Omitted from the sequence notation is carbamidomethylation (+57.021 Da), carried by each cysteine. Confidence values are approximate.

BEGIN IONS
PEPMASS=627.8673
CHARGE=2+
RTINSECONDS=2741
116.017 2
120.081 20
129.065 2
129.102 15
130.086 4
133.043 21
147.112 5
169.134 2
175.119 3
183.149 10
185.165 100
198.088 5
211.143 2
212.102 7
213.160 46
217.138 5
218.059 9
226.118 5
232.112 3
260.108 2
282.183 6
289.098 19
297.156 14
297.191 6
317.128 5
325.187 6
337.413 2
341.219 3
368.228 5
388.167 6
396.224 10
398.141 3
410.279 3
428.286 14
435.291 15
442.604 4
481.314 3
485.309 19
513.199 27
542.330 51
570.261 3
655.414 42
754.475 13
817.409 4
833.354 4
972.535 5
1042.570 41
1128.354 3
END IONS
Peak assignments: int AG (129.065) | y1-H2O (129.102) | y1-NH3 (130.086) | immonium C(cam) (133.043) | y1 (147.112) | int PI-CO (183.149) | a2 (185.165) | int PI (211.143) | int GGP (212.102) | b2 (213.160) | int GC (218.059) | int CV-CO (232.112) | int CV (260.108) | int PIA (282.183) | int AGC (289.098) | int GCV (317.128) | int IGGP (325.187) | b4 (341.219) | int VAGC (388.167) | y4-H2O (410.279) | y4 (428.286) | y5 (485.309) | y6 (542.330) | y7 (655.414) | y8 (754.475) | y11 (1042.570)
Possible identities: {"LVAGCVIGGPIAK": "99%"}
Theoretical neutral mass: 1253.7166 Da; Intensity explained: 75%; Protein: Sodium/glutamate symporter (HMPREF9195_01427, A0AA87NRC1); Residues: 170-182; Neutral mass: 1253.720 Da; Termini: one end was not made by the enzyme; Order not fixed by the main ion series: L1-V2, A3-G4, P10-A12

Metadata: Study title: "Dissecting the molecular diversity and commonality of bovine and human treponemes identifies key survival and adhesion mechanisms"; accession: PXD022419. Conditions of this sample: material: cell pellet. Peptides were generated by digestion with trypsin. The instrument was Q Exactive.